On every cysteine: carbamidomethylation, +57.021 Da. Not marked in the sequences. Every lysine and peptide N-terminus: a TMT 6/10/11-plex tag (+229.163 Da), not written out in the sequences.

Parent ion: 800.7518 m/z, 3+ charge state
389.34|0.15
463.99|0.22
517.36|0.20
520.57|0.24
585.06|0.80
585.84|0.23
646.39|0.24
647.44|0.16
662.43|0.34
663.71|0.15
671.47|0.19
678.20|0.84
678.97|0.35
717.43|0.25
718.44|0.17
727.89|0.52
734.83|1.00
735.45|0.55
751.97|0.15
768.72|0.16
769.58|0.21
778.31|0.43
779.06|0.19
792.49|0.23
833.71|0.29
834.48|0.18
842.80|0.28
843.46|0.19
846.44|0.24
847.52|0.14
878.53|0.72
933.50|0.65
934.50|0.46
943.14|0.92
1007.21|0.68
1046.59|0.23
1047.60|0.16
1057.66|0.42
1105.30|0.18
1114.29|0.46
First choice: DTVHMLLEWLSEAEQTLR
Estimated probability: 99%
Elemental formula: C103[13C]4H171N26[15N]O33S; Calculated mass: 2399.2358 Da; Explained intensity: 46%; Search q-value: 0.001; Organism: Homo sapiens; Observed mass: 2399.234 Da; Residues whose order the peaks leave open: D1-L6, T16-R18
Peak identities:
y3	389.34
y4	517.36
y5	646.39
y6	717.43
y7	846.44
y8	933.50
y9	1046.59
b6^2+	463.99
b7^2+	520.57
b8^2+	585.06
b9^2+	678.20
b10^2+	734.83
b11^2+	778.31
b12^2+	842.80
y7 isotope	847.52
y8 isotope	934.50
y9 isotope	1047.60

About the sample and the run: The sample was prepared from Homo sapiens. Enzymatic digestion was performed using trypsin. The instrument in this experiment was Orbitrap Fusion Lumos; ions were fragmented by CID. Expect fragment mass errors of up to 0.5 m/z.